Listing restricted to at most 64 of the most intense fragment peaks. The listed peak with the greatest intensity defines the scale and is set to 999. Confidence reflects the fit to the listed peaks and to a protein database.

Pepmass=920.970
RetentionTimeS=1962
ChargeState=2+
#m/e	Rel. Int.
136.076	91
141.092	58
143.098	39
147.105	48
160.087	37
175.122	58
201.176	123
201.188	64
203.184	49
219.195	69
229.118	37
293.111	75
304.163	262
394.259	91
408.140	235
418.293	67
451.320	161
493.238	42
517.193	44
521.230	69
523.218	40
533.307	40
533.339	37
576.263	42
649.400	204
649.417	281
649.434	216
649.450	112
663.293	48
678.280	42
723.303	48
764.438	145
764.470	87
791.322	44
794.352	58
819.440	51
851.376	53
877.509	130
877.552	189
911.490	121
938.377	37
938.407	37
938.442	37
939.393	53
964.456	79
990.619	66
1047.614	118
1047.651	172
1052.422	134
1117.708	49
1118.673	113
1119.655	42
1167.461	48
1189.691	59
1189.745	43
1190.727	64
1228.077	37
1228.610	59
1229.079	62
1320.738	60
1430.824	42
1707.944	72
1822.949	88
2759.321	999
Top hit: YEDLMAAGIIDPTK(+304.21)
Estimated confidence: 99%
Elemental formula: C75[13C]7H133N18[15N]O26S | Matched intensity: 28% | Bonds covered: 11 of 13 | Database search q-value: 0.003 | Neutral mass: 1839.925 Da
Annotation: 136.076 = imm. Y, 293.111 = b2, 408.140 = b3, 451.320 = y1, 521.230 = b4, 649.417 = y3, 723.303 = b6, 764.438 = y4, 794.352 = b7, 851.376 = b8, 964.456 = b9, 990.619 = y6, 1047.651 = y7, 1118.673 = y8, 1189.691 = y9, 1320.738 = y10

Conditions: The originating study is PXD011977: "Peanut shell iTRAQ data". The sample was obtained from Arachis hypogaea. Recorded for this sample: run type: fraction series; material: shell; extract: high-pH reversed-phase peptide fraction; itraq channels: mixed treatment conditions. Digestion was done with trypsin. Mass spectrometer used: TripleTOF 5600.